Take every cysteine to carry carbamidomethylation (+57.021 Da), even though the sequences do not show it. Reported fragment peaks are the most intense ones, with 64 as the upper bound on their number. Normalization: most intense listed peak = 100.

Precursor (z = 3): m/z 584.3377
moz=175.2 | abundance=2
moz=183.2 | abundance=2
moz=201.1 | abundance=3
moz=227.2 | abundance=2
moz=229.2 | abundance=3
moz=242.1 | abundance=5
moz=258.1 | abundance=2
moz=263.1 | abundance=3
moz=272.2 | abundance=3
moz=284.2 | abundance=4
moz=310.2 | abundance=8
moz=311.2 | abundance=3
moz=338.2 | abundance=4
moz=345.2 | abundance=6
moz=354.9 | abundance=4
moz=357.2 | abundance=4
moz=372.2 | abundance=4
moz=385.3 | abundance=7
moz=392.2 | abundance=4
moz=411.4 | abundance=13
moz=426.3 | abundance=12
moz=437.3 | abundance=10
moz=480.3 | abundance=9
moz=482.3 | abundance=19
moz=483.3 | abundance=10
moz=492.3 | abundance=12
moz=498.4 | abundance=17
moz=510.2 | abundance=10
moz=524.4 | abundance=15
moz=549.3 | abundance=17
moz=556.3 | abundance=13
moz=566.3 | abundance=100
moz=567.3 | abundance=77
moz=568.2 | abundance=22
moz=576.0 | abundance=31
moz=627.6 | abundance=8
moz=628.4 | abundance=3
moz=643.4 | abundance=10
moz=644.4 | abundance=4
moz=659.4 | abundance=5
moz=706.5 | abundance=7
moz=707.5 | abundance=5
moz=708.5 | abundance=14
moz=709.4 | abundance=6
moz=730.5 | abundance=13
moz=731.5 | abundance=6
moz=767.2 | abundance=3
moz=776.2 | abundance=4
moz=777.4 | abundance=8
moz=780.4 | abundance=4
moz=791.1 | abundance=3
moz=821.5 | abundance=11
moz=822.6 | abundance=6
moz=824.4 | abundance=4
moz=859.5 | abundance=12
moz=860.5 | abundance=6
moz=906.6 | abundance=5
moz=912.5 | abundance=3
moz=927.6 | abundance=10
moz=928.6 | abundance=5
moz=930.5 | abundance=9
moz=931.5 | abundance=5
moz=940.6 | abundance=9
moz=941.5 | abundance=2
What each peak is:
y2 +YK 310.2
y4 +GI 480.3
y5 +Y 643.4
y6 +S 730.5
y7 +E 859.5
y8 +A 930.5
y14^2 776.2
b2 +IS 201.1
b3 +A 272.2
b4 +L 385.3
b5 +I 498.4
b7 +PL 708.5
b8 +I 821.5
b8^2 411.4
y8-H2O 912.5
b2-H2O 183.2
y5 13C 644.4
b7 13C 709.4
b8 13C 822.6
y7 13C 860.5
y8 13C 931.5
Top hit: ISALIPLIAESYGIYK (confidence 99%)
Chemical formula: C84H135N17O23
Theoretical neutral mass: 1749.9917 Da
Error: -0.2 ppm
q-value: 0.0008
Precursor neutral mass: 1749.991 Da

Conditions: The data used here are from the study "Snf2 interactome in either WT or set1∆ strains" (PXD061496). The origin of the sample is Saccharomyces cerevisiae. The study asks whether the histone H3K4 methyltransferase complex SET1C/COMPASS interacts with and methylates the SWI/SNF remodeler subunit Snf2 in vivo. GFP-tagged Snf2 was affinity-purified with GFP nanobodies from wild-type and set1 deletion yeast strains (three biological replicates each, plus untagged controls), and co-purifying proteins and modifications were identified by LC-MS/MS. Sample conditions: material: Snf2-GFP affinity purification; extract: GFP nanobody pull-down, in-gel trypsin digest. Protease for the digest: trypsin. Data were collected on Orbitrap Fusion. The fragment scans are low resolution (about ±0.5 m/z).